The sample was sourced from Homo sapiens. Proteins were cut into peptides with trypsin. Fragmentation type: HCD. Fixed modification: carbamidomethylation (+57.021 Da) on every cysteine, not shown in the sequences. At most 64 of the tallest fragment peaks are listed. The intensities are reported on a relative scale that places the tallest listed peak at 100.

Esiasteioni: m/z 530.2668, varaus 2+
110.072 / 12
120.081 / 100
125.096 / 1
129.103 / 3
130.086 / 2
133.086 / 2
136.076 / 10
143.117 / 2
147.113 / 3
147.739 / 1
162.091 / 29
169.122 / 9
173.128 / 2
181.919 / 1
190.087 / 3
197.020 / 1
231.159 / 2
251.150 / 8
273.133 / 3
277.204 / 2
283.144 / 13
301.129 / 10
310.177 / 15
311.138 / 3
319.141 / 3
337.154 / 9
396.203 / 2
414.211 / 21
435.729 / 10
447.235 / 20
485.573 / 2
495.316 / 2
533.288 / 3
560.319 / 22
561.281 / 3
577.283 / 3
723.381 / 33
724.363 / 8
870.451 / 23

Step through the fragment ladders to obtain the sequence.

The precursor m/z of 530.2668 at charge 2+ translates to a neutral mass of 1058.519 Da.

y-ion series, C-terminus onward, starting at 19.018 (water plus a proton):
y1 147.113: +128.095 = K
y2 310.177: +163.064 = Y
y3 447.235: +137.058 = H
y4 560.319: +113.084 = L/I
y5 723.381: +163.062 = Y
y6 870.451: +147.070 = F
MH+ exceeds the last y ion by 189.08, corresponding to F with the terminal +42.01

b-ion ladder, read starting at the N-terminus, from a single proton (1.007):
b1 190.087: +189.080 = F with the terminal +42.01
b2 337.154: +147.067 = F

It matches [Acetyl]-FFYLHYK, which is 1058.523 Da by calculation. The ladders do not distinguish L from I.

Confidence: 99%
Peak identities: 147.113 (y1 +K), 310.177 (y2 +Y), 447.235 (y3 +H), 560.319 (y4 +L), 723.381 (y5 +Y), 870.451 (y6 +F), 435.729 (y6++), 190.087 (b1 +[Acetyl]-F), 337.154 (b2 +F), 129.103 (y1-H2O), 130.086 (y1-NH3), 319.141 (b2-H2O), 162.091 (a1), 251.150 (int. LH), 273.133 (int. HY-CO), 283.144 (int. FY-CO), 301.129 (int. HY), 311.138 (int. FY), 414.211 (int. YLH), 561.281 (int. FYLH), 110.072 (imm. H), 120.081 (imm. F), 136.076 (imm. Y)